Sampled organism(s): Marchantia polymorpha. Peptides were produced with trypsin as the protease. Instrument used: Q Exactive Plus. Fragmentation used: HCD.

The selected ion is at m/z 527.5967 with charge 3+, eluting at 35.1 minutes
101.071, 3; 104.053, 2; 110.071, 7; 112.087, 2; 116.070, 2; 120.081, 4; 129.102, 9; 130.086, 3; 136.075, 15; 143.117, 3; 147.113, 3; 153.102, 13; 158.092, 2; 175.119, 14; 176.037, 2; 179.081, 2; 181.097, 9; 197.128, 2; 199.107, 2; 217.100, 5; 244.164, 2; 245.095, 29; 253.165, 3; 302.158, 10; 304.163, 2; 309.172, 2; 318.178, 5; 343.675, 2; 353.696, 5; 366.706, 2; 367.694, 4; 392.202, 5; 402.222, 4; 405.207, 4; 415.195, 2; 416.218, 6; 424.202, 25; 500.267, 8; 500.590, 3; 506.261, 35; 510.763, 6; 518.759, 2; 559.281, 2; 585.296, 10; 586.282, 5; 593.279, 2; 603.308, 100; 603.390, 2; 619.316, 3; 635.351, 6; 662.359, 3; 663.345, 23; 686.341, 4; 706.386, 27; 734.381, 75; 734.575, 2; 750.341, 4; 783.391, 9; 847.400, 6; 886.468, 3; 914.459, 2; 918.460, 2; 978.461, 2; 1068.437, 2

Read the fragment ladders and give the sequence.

A neutral mass of 1579.768 Da follows from the precursor at m/z 527.5967 with charge 3+.

y series, read from the C-terminus, starting from water plus a proton (19.018):
y1 175.119: +156.101 = R
y2 304.163: +129.044 = E
y3 405.207: +101.044 = T
y4 506.261: +101.054 = T
y5 603.308: +97.047 = P
y6 750.341: +147.033 = M(+15.99)
y7 847.400: +97.059 = P
MH+ exceeds the last y ion by 733.38, corresponding to unidentified residues

b ions, from the N-terminus, starting at a proton (1.007):
b? 663.345: +662.338 = unidentified residues
b? 734.381: +71.036 = A
b? 978.461: +244.080 = perhaps D + E, or M(+15.99) + P (order unknown)

Reading, N- to C-terminus: [662.338]APM(ox)PTTER (unresolved stretches are given as masses).

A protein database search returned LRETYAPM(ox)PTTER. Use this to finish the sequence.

Gap 662.338 -> LRETY (662.339)
Peptide mass: 1579.766 Da (calculated).

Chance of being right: 0.99
Annotated peaks: 104.053 -> imm(M); 112.087 -> imm(R-NH3); 136.075 -> imm(Y); 158.092 -> y1-NH3; 175.119 -> y1; 181.097 -> int. PT-H2O; 199.107 -> int. PT; 217.100 -> int. PM(ox)-CO; 245.095 -> int. PM(ox); 253.165 -> b2-NH3; 302.158 -> y5 2+; 304.163 -> y2; 367.694 -> b6 2+; 392.202 -> y7-CH4SO 2+; 405.207 -> y3; 415.195 -> y7-H2O 2+; 416.218 -> b7 2+; 424.202 -> y7 2+; 506.261 -> y4; 585.296 -> y5-H2O; 586.282 -> y5-NH3; 603.308 -> y5; 635.351 -> a5; 663.345 -> b5; 686.341 -> y6-CH4SO; 706.386 -> a6; 734.381 -> b6; 750.341 -> y6; 847.400 -> y7; 978.461 -> b8